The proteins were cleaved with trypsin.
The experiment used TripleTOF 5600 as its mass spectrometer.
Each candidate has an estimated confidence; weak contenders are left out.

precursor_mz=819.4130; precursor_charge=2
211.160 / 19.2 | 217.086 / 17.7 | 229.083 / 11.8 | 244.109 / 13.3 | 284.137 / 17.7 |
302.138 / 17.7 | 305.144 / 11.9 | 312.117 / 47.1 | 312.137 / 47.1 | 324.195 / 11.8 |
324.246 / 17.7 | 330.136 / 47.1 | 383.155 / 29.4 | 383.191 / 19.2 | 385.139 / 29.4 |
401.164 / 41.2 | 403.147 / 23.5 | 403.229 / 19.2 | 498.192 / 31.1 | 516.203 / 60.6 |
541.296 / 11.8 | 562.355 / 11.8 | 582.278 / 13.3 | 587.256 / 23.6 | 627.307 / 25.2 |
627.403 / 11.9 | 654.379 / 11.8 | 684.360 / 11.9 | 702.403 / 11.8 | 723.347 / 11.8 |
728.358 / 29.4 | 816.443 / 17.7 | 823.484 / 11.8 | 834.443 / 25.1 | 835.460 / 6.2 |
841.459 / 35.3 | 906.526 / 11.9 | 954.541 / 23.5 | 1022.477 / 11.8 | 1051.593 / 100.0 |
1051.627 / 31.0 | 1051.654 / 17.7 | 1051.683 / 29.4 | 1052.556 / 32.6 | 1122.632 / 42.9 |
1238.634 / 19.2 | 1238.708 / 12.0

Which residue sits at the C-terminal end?
Lysine [K].

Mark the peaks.
  217.09 internal DT
  229.08 b2
  302.14 a3
  312.12 b3-H2O
  330.14 b3
  383.16 b4-H2O
  401.16 b4
  403.15 internal DTAD
  403.23 y4
  498.19 b5-H2O
  516.20 b5
  627.31 y6
  728.36 y7
  841.46 y8
  954.54 y9
  1051.59 y10
  1122.63 y11

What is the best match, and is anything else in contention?
[Acetyl]-ADTADAPLLTSHGQAK (99%)

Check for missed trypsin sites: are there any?
No.

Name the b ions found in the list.
b2, b3, b4 and b5.

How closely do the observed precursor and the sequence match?
Taking 819.4101 as the calculated m/z, the error equals +3.5 ppm.